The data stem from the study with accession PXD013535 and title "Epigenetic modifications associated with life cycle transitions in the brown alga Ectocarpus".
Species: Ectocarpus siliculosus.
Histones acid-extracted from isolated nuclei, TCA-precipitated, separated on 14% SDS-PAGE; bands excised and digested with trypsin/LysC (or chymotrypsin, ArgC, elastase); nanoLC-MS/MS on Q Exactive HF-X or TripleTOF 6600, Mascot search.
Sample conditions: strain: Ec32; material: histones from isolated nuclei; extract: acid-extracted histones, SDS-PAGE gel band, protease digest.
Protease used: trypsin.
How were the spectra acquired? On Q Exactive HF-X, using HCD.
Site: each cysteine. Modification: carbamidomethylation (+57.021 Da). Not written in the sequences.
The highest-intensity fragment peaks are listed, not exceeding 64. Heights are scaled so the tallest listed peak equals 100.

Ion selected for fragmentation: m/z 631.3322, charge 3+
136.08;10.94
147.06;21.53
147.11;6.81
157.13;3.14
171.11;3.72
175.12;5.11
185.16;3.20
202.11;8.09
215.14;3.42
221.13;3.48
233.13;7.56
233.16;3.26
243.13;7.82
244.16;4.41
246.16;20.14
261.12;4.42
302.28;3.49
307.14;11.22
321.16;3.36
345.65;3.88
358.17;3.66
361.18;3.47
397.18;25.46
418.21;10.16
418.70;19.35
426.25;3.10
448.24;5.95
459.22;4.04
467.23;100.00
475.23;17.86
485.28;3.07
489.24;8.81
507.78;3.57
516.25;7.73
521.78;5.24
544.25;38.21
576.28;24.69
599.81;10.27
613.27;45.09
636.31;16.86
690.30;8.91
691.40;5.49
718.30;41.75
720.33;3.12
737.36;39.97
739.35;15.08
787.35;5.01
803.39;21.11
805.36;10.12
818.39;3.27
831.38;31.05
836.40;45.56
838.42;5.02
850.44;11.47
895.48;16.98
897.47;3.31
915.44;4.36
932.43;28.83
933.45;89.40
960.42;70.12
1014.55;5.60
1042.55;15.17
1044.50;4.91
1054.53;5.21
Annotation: y1 = 175.12, y2 = 246.16, y3 = 361.18, y4 = 489.24, y5 = 636.31, y6 = 737.36, y7 = 850.44, y9 = 1054.53, b4 = 426.25, b9 = 895.48, b9++ = 448.24, b10 = 1042.55, b10++ = 521.78, y6-NH3 = 720.33, a2 = 171.11, a10 = 1014.55
Best hit: TPARPPAFGFITFQDAR
Probability: 0.99
Modifications: none
Monoisotopic mass: 1890.9741 Da
Precursor mass error: +0.4 ppm
Bonds covered: 10 of 16
Protein: RRM domain-containing protein (Esi_0000_0324, D8LB97)
Organism: Ectocarpus siliculosus
Neutral mass: 1890.975 Da
Residues whose order the peaks leave open: T1-R4, P5-F8